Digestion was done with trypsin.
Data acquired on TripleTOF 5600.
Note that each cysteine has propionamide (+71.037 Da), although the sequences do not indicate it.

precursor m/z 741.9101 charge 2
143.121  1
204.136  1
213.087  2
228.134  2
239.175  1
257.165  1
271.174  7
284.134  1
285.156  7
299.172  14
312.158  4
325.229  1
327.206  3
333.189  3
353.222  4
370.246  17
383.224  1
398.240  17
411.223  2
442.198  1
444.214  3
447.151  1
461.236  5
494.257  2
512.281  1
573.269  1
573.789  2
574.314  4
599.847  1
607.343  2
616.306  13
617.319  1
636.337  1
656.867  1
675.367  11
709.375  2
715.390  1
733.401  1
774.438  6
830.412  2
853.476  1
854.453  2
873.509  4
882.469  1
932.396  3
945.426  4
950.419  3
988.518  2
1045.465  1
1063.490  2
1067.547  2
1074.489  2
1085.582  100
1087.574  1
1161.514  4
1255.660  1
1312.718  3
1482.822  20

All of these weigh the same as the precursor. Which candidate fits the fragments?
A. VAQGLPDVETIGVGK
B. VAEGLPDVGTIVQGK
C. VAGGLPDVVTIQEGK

Select C (VAGGLPDVVTIQEGK). Compare the matched b and y ions: 4 for A, 3 for B and 15 for C.

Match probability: 99%
Assigned peaks: 204.136 y2, 461.236 y4, 574.314 y5, 675.367 y6, 774.438 y7, 873.509 y8, 988.518 y9, 1085.582 y10, 599.847 y11++, 1312.718 y13, 656.867 y13++, 228.134 b3, 285.156 b4, 398.240 b5, 709.375 b8, 444.214 y4-NH3, 143.121 a2, 370.246 a5, 733.401 parent-NH3++, 1482.822 parent, 213.087 internal PD, 299.172 internal AGGL, 312.158 internal PDV, 411.223 internal PDVV